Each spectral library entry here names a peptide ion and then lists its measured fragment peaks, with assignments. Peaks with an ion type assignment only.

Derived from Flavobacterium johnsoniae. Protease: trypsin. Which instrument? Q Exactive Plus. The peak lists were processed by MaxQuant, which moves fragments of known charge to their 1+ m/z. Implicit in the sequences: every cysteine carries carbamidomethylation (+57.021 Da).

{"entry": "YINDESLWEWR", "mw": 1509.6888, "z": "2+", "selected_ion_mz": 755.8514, "peaks": [
  {"mz": 136.076, "intensity": 905, "label": "imm Y"},
  {"mz": 158.092, "intensity": 30, "label": "y1-NH3"},
  {"mz": 159.091, "intensity": 65, "label": "imm W"},
  {"mz": 175.119, "intensity": 139, "label": "y1"},
  {"mz": 230.077, "intensity": 60, "label": "ND internal"},
  {"mz": 249.159, "intensity": 842, "label": "a2"},
  {"mz": 277.154, "intensity": 106, "label": "b2"},
  {"mz": 361.197, "intensity": 189, "label": "y2"},
  {"mz": 391.198, "intensity": 44, "label": "b3"},
  {"mz": 490.243, "intensity": 141, "label": "y3"},
  {"mz": 676.317, "intensity": 307, "label": "y4"},
  {"mz": 876.434, "intensity": 265, "label": "y6"},
  {"mz": 1005.475, "intensity": 178, "label": "y7"},
  {"mz": 1120.501, "intensity": 235, "label": "y8"},
  {"mz": 1217.520, "intensity": 142, "label": "y9-NH3"},
  {"mz": 1234.547, "intensity": 1000, "label": "y9"}
]}
P(correct): 0.99

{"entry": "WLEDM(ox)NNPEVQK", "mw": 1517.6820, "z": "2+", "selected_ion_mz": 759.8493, "peaks": [
  {"mz": 130.086, "intensity": 278, "label": "y1-NH3"},
  {"mz": 147.112, "intensity": 377, "label": "y1"},
  {"mz": 159.091, "intensity": 399, "label": "imm W"},
  {"mz": 257.160, "intensity": 244, "label": "y2-H2O"},
  {"mz": 258.143, "intensity": 301, "label": "y2-NH3"},
  {"mz": 272.174, "intensity": 1000, "label": "a2"},
  {"mz": 275.170, "intensity": 341, "label": "y2"},
  {"mz": 300.170, "intensity": 260, "label": "b2"},
  {"mz": 374.240, "intensity": 134, "label": "y3"},
  {"mz": 600.331, "intensity": 810, "label": "y5"},
  {"mz": 1090.464, "intensity": 164, "label": "y9"},
  {"mz": 1219.516, "intensity": 487, "label": "y10"}
]}
P(correct): 0.99

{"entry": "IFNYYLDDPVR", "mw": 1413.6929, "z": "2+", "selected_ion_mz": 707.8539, "peaks": [
  {"mz": 120.081, "intensity": 557, "label": "imm F"},
  {"mz": 136.076, "intensity": 375, "label": "imm Y"},
  {"mz": 233.165, "intensity": 665, "label": "a2"},
  {"mz": 261.159, "intensity": 271, "label": "b2"},
  {"mz": 262.119, "intensity": 96, "label": "FN internal"},
  {"mz": 371.240, "intensity": 1000, "label": "y3"},
  {"mz": 375.202, "intensity": 255, "label": "b3"},
  {"mz": 486.268, "intensity": 160, "label": "y4"},
  {"mz": 601.297, "intensity": 150, "label": "y5"},
  {"mz": 714.375, "intensity": 308, "label": "y6"},
  {"mz": 877.440, "intensity": 581, "label": "y7"},
  {"mz": 1040.495, "intensity": 285, "label": "y8"},
  {"mz": 1154.537, "intensity": 721, "label": "y9"}
]}
P(correct): 0.99